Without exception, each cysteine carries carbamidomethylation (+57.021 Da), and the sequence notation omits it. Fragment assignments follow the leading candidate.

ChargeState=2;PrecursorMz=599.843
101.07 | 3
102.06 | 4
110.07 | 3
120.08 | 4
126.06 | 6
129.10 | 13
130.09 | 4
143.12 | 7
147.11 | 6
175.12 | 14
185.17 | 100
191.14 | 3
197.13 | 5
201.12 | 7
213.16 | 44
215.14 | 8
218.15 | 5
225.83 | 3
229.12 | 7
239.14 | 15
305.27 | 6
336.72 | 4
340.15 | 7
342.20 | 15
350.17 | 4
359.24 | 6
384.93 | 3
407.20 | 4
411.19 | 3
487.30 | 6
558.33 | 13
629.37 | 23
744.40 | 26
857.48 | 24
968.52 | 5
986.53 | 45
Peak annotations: y(1) at 175.12; y(3) at 359.24; y(4) at 487.30; y(5) at 558.33; y(6) at 629.37; y(7) at 744.40; y(8) at 857.48; y(9) at 986.53; b(2) at 213.16; b(3) at 342.20; y(9)-H2O at 968.52; a(2) at 185.17; int. VE-CO at 201.12; int. VE at 229.12; immonium Q at 101.07; immonium E at 102.06
Top hit: LVELDAAQLAR
Estimated probability: 0.50
Also possible: IVELDAAQLAR [0.50]
Precursor neutral mass: 1197.671 Da

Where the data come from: Source species: Cupriavidus necator H16. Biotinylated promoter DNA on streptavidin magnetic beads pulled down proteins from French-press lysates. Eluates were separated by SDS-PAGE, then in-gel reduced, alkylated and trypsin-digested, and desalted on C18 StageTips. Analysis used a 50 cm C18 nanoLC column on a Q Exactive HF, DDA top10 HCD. Sample details: strain: Re2058/pCB113 (derived from H16); material: promoter pull-down eluate from crude protein extract; medium: mineral salts medium with canola oil and urea; treatment: promoter DNA pull-down. Digestion was done with trypsin. Run on Q Exactive HF. Where isotope peaks gave a fragment's charge, it was converted to its singly charged m/z.